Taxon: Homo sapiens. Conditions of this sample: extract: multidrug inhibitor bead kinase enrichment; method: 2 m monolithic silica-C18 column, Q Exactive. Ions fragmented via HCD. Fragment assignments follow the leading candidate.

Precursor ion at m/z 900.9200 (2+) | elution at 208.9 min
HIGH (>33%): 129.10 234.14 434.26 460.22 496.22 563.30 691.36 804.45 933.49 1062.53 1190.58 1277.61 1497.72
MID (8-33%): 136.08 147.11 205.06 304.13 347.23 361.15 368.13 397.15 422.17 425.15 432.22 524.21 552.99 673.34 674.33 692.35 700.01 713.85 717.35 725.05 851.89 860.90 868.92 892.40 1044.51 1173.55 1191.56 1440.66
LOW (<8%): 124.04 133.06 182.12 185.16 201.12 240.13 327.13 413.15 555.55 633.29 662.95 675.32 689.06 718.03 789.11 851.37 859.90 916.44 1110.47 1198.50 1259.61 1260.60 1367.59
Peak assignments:
y1 +K	147.11
y2 +S	234.14
y3 +L	347.23
y4 +S	434.26
y5 +E	563.30
y6 +Q	691.36
y7 +I	804.45
y8 +E	933.49
y9 +E	1062.53
y10 +Q	1190.58
y11 +S	1277.61
y12 +Y	1440.66
y13 +G	1497.72
y15++ +GM[Oxidation]	851.37
b3 +VGM[Oxidation]	304.13
b4 +G	361.15
b5 +Y	524.21
b10	1110.47
b12 +QE	1367.59
y6-H2O	673.34
y6-NH3	674.33
y9-H2O	1044.51
y10-NH3	1173.55
y11-H2O	1259.61
y11-NH3	1260.60
b3-CH4SO	240.13
b5-CH4SO	460.22
a2	129.10
a5	496.22
p-CH4SO++	868.92
p-NH3++	892.40
internal-SL	201.12
internal-GM[Oxidation]	205.06
internal-M[Oxidation]GY	368.13
internal-GM[Oxidation]GY	425.15
immonium Y	136.08
Proposed peptide: VGM[Oxidation]GYSQEEIQESLSK
Posterior probability: 0.99
Other contenders: nothing close
Molecular formula: C75H121N19O30S; Mass error: +0.4 ppm; Bond coverage: 14 of 15; Protein match: MAP/microtubule affinity-regulating kinase 3 (MARK3, P27448); Position in protein: 336-351; Species: Homo sapiens; Neutral mass: 1799.825 Da; Order taken from the database: G2-M3